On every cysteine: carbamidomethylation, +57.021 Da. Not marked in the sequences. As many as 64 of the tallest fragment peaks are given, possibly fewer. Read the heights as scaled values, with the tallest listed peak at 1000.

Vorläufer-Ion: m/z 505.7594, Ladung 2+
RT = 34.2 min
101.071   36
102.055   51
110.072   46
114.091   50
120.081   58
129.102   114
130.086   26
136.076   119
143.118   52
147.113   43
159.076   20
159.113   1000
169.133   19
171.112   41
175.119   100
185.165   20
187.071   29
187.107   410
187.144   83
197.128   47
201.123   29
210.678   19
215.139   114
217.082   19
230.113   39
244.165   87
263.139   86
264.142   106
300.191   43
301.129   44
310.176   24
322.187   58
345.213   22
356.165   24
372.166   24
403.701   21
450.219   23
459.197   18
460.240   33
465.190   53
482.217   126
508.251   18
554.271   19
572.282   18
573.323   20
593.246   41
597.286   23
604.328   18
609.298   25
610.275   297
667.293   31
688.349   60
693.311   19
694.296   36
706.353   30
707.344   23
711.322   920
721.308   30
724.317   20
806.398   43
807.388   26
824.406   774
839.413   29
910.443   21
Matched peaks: y1 at 175.119 | y2 at 322.187 | y3 at 482.217 | y4 at 610.275 | y5 at 711.322 | y5²⁺ at 356.165 | y6 at 824.406 | b2 at 187.107 | b3 at 300.191 | y3-NH3 at 465.190 | y4-NH3 at 593.246 | y5-H2O at 693.311 | y5-NH3 at 694.296 | y6-H2O at 806.398 | y6-NH3 at 807.388 | y6-H2O²⁺ at 403.701 | a2 at 159.113 | int. IT-CO at 187.144 | int. IT-H2O at 197.128 | int. IT at 215.139 | int. TQ at 230.113 | imm. Q at 101.071 | imm. F at 120.081
Likeliest peptide: SVITQCFR - 99%
Monoisotopic mass: 1009.5015 Da
Mass error: +2.7 ppm
Protein match: Asparagine--tRNA ligase, cytoplasmic (LOC116293898, A0A6P8HQ84)
Observed mass: 1009.504 Da

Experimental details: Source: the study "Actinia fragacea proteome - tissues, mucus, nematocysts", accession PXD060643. Taxon: Actinia fragacea. Sample details: material: nematocysts; extract: SDT buffer protein extract, trypsin digest. Digestion: trypsin. The measurements were made on Q Exactive HF.